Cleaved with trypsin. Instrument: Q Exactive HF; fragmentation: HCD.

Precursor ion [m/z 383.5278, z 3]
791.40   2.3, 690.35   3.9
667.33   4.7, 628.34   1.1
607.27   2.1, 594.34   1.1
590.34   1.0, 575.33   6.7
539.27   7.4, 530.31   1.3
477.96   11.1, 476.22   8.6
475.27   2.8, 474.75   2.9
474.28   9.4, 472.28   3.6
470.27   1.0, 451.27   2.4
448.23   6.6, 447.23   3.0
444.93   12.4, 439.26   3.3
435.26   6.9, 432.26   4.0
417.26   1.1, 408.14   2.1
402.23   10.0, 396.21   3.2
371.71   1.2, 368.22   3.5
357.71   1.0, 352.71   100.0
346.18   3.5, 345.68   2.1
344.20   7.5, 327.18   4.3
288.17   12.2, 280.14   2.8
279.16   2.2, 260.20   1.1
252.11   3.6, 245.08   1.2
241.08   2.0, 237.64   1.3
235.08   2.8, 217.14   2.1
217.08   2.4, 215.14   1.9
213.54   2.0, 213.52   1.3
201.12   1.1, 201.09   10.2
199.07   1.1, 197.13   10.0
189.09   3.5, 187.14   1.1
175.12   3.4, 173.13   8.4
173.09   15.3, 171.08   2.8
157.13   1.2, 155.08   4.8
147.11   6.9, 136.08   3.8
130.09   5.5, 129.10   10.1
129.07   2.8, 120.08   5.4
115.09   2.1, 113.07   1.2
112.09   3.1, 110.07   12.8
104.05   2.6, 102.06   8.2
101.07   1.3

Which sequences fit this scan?
- AEEDPRLYR (prob. 0.90)

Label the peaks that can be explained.
102.06	Imm-E
112.09	Imm-R-17
136.08	Imm-Y
173.09	a2
175.12	y1
201.09	b2
344.20	y5-17^2
352.71	y5^2
451.27	y3
474.75	y7^2
539.27	y8^2
590.34	y4-17

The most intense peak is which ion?
The peak at m/z 352.71 is y5^2: the last 5 residues (PRLYR), charge 2+.